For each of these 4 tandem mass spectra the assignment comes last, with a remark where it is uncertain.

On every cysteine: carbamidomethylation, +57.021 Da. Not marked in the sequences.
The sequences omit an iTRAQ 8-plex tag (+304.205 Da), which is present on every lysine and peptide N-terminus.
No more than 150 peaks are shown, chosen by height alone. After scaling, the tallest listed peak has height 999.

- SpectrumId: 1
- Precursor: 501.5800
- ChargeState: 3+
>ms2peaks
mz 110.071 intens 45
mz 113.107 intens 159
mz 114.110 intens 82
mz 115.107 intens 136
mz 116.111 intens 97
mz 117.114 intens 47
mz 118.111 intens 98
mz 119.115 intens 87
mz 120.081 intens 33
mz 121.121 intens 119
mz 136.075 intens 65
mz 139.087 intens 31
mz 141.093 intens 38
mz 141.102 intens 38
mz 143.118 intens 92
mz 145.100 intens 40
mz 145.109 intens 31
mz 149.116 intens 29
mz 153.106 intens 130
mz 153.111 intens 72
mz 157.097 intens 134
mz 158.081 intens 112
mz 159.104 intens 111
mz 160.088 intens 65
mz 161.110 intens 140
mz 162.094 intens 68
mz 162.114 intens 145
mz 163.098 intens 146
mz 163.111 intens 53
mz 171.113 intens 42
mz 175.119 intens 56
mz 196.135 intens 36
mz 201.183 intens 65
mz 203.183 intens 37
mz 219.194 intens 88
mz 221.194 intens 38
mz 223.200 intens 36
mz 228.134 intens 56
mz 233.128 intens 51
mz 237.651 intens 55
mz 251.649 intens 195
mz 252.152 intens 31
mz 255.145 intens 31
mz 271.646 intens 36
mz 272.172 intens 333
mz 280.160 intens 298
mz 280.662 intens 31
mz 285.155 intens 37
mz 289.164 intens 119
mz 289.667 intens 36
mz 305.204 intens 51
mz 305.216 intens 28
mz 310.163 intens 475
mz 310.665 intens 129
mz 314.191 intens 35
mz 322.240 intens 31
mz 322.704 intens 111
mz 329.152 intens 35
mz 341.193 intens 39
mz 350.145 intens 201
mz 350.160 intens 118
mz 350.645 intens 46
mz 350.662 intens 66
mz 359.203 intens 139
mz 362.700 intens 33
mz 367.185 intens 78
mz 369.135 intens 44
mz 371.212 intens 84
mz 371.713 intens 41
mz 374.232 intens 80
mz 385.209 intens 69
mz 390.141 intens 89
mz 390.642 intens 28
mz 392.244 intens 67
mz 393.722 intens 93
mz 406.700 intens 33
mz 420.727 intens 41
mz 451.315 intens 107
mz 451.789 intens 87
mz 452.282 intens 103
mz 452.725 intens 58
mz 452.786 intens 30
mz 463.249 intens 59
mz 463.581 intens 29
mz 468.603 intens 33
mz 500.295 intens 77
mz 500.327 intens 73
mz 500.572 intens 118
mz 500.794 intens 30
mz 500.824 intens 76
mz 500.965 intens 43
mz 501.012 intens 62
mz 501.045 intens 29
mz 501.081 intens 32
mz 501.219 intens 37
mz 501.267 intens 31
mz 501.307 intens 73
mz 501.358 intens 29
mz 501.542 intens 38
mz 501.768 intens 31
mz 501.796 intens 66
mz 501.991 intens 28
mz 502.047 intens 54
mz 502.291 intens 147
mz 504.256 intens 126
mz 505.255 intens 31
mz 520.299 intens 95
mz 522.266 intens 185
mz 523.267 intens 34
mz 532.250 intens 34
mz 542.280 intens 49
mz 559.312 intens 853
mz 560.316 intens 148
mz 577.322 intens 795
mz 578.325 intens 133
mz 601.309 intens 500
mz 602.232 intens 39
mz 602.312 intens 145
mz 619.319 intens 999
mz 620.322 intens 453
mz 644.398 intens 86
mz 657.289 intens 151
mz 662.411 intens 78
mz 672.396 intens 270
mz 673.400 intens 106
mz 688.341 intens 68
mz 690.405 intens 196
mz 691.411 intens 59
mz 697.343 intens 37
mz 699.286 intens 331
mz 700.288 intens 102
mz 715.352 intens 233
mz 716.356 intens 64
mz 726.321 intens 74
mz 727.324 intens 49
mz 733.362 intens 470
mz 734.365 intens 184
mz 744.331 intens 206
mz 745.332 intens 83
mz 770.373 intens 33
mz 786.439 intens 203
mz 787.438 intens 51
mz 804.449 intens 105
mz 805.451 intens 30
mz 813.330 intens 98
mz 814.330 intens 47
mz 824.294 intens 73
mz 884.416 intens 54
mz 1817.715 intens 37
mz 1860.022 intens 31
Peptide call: S(+79.97)QGLNPYSPR
Probability: 99%
Modified residues: phosphorylation on S1
Formula: C55[13C]7H100N18[15N]O22P
Matched intensity: 48%
Observed mass: 1501.718 Da
Ion assignments:
113.11  tag reporter
114.11  tag reporter
115.11  tag reporter
116.11  tag reporter
117.11  tag reporter
118.11  tag reporter
119.12  tag reporter
121.12  tag reporter
136.08  Y immonium
143.12  GL-CO internal
171.11  GL internal
175.12  y(1)
228.13  LN internal
255.15  y(2)-NH3
272.17  y(2)
285.16  GLN internal
305.22  intact tag
310.16  y(5)^2+
310.67  y(5)^2+ M+1
341.19  y(3)-H2O
359.20  y(3)
367.19  y(6)^2+
504.26  y(4)-H2O
505.26  y(4)-H2O M+1
522.27  y(4)
523.27  y(4) M+1
559.31  b(3)-H3PO4
560.32  b(3)-H3PO4 M+1
601.31  y(5)-H2O
602.31  y(5)-H2O M+1
619.32  y(5)
620.32  y(5) M+1
657.29  b(3)
672.40  b(4)-H3PO4
673.40  b(4)-H3PO4 M+1
715.35  y(6)-H2O
716.36  y(6)-H2O M+1
733.36  y(6)
734.37  y(6) M+1
770.37  b(4)
786.44  b(5)-H3PO4
787.44  b(5)-H3PO4 M+1
884.42  b(5)

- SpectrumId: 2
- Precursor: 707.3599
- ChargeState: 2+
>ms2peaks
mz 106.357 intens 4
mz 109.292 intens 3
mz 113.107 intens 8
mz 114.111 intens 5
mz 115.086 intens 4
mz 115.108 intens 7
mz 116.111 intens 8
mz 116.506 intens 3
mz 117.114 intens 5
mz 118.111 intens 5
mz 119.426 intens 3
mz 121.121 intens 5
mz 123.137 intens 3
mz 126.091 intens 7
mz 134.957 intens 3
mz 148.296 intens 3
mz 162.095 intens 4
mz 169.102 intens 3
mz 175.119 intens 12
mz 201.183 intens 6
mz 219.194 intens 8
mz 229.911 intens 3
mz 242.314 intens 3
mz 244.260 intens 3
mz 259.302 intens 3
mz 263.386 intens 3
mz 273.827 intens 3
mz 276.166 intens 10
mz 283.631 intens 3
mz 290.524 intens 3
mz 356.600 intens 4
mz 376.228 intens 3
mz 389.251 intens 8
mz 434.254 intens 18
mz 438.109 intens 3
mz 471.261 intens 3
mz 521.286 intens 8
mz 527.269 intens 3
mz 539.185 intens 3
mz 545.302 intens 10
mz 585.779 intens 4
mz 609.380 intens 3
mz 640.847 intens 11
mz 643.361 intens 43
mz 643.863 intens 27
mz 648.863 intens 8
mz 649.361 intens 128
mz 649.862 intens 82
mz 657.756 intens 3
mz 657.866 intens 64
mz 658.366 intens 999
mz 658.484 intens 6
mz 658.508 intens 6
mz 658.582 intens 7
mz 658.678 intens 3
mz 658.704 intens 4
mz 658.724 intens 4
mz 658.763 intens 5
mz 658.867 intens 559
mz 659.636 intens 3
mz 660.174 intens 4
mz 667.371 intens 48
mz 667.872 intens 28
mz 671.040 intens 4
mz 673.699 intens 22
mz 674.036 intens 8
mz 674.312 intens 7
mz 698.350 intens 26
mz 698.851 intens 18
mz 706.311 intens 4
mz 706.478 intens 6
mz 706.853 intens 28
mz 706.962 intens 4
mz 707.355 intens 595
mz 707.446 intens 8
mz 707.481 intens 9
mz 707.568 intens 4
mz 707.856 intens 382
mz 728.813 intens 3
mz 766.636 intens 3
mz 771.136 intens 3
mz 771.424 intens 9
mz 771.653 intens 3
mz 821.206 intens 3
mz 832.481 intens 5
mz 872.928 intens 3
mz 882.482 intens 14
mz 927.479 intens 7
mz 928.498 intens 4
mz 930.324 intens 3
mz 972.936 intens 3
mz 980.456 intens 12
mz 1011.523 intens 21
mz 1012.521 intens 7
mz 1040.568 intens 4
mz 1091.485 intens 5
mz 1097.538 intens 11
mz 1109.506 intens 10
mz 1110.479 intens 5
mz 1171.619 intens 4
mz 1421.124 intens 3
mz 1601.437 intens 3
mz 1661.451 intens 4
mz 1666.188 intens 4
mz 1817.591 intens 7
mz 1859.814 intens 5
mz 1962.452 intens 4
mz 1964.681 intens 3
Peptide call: ESHIS(+79.97)SITR
Probability: 40%
Alternatives: ESHISS(+79.97)ITR (prob. 35%); ES(+79.97)HISSITR (prob. 20%)
Observed mass: 1412.705 Da
Ion assignments (first sequence):
113.11  tag reporter
114.11  tag reporter
115.11  tag reporter
116.11  tag reporter
117.11  tag reporter
118.11  tag reporter
121.12  tag reporter
175.12  y(1)
276.17  y(2)
389.25  y(3)
434.25  b(1)
521.29  b(2)
545.30  y(5)-H3PO4
698.35  parent-H2O^2+
698.85  parent-H2O^2+ M+1
707.36  parent^2+
771.42  b(4)
882.48  y(8)-H3PO4
927.48  b(6)-H3PO4
928.50  b(6)-H3PO4 M+1
980.46  y(8)
1040.57  b(7)-H3PO4

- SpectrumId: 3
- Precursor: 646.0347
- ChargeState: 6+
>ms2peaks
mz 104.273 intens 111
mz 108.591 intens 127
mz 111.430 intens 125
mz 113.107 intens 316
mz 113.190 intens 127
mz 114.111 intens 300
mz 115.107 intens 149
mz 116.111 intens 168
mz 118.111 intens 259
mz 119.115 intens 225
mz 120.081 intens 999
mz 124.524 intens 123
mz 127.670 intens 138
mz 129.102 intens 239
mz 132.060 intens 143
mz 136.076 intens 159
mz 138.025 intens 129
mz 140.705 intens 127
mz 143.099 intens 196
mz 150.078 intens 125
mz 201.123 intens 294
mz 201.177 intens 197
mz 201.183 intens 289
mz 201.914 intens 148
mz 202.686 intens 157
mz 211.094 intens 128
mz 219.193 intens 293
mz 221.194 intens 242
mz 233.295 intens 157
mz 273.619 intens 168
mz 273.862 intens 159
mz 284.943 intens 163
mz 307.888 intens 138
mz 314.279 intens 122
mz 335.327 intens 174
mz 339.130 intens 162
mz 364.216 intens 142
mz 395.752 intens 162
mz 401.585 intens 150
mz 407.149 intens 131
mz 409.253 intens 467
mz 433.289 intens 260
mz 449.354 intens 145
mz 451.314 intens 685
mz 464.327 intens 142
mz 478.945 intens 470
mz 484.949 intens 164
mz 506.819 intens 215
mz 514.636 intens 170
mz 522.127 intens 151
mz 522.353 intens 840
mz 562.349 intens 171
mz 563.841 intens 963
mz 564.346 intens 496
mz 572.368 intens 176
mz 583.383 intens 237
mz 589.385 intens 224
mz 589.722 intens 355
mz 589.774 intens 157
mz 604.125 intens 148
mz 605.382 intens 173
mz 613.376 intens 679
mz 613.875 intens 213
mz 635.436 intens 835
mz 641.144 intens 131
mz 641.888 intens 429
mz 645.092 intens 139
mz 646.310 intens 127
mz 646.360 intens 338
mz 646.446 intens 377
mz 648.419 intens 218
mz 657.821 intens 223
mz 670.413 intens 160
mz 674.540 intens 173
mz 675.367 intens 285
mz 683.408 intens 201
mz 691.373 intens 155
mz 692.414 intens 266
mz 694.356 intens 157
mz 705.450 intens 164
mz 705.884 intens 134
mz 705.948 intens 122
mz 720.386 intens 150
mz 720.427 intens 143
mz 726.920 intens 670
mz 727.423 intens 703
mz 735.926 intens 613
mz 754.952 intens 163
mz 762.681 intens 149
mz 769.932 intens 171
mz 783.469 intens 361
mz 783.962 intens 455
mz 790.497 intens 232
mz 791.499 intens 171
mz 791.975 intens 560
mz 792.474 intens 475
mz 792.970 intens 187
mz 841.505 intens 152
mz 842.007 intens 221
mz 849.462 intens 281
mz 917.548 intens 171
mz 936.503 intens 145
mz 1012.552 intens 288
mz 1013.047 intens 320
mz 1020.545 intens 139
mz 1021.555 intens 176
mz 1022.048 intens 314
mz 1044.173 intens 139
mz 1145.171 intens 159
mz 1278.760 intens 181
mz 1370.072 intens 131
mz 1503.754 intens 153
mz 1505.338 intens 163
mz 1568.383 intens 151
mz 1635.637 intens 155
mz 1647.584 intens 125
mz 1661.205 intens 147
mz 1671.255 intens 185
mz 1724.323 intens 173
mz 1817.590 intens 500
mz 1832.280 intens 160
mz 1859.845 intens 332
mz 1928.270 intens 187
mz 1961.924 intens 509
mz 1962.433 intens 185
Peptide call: AKGFNVGTSLVEDDFVDTAKEVLAK with an M+1 precursor
Probability: 99%
Modified residues: only the fixed ones
Formula: C146[13C]28H285N41[15N]4O52
Matched intensity: 43%
Observed mass: 3870.165 Da (M+1 peak)
Ion assignments:
113.11  tag reporter
114.11  tag reporter
115.11  tag reporter
116.11  tag reporter
118.11  tag reporter
119.12  tag reporter
433.29  b(3)^2+
451.31  y(1)
506.82  b(4)^2+
522.35  y(2)
563.84  b(5)^2+
564.35  b(5)^2+ M+1
605.38  TAK internal
613.38  b(6)^2+
613.88  b(6)^2+ M+1
635.44  y(3)
641.89  b(7)^2+
648.42  y(6)^2+
683.41  b(8)-H2O^2+
692.41  b(8)^2+
726.92  b(9)-H2O^2+
727.42  b(9)-NH3^2+
735.93  b(9)^2+
783.47  b(10)-H2O^2+
783.96  b(10)-NH3^2+
791.98  y(9)^2+
792.47  y(9)^2+ M+1
792.97  y(9)^2+ M+2
841.51  y(10)^2+
842.01  b(11)^2+
1012.55  b(14)-H2O^2+
1013.05  b(14)-H2O^2+ M+1
1021.56  b(14)^2+
1022.05  b(14)^2+ M+1

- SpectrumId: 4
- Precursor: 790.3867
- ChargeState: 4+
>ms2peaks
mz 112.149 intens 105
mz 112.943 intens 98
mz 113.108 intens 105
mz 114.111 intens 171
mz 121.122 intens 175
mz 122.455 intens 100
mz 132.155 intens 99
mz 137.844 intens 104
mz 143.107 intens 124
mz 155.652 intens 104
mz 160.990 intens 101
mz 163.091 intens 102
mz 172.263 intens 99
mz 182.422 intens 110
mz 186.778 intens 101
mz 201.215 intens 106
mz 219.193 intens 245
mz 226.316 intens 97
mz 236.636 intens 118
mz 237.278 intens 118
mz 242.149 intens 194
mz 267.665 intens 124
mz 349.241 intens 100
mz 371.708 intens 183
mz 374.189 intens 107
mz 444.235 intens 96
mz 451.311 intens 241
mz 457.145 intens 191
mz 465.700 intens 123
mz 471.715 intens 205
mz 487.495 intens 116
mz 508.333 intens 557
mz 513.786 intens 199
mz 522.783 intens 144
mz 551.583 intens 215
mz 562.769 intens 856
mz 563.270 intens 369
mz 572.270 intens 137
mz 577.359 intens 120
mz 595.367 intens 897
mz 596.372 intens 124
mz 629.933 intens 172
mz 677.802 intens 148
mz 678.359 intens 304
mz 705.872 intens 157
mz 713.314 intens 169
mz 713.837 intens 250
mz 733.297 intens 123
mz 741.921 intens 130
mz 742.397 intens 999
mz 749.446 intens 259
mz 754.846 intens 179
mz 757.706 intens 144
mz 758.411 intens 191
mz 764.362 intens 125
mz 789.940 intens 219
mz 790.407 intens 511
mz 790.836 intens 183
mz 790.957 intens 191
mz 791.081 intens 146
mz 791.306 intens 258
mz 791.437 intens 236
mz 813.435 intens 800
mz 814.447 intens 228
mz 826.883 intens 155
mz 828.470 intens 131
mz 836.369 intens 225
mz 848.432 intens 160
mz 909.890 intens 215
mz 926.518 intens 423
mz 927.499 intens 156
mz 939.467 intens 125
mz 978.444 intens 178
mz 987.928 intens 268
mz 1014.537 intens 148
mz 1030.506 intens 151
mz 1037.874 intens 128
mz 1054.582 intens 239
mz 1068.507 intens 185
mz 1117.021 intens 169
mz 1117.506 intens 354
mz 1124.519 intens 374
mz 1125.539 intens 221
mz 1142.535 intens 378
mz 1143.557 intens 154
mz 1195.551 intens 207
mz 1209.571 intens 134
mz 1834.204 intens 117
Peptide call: RAQS(+79.97)DSIPDATSGM(+15.99)SSLQLAM(+15.99)SGK
Probability: 65%
Alternatives: RAQSDS(+79.97)IPDATSGM(+15.99)SSLQLAM(+15.99)SGK (prob. 30%)
Observed mass: 3157.518 Da
Ion assignments (first sequence):
113.11  tag reporter
114.11  tag reporter
121.12  tag reporter
242.15  LQ internal
371.71  y(4)^2+
451.31  y(1)
471.72  b(5)^2+
508.33  y(2)
522.78  b(7)-H3PO4^2+
562.77  b(7)-H2O^2+
563.27  b(7)-H2O^2+ M+1
577.36  y(3)-H2O
595.37  y(3)
596.37  y(3) M+1
677.80  b(9)^2+
742.40  y(4)
749.45  y(5)-CH4SO
754.85  b(11)-H2O^2+
813.44  y(5)
814.45  y(5) M+1
826.88  b(13)-H2O^2+
926.52  y(6)
987.93  b(16)-NH3^2+
1054.58  y(7)
1124.52  b(7)-H2O
1125.54  b(7)-H2O M+1
1142.54  b(7)
1143.56  b(7) M+1

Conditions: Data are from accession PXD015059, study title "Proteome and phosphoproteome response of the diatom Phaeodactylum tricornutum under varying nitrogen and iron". The sample was sourced from Phaeodactylum tricornutum. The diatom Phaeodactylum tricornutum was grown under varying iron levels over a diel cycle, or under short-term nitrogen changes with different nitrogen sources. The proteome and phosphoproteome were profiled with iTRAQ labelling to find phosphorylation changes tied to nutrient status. Which instrument? LTQ Orbitrap Velos.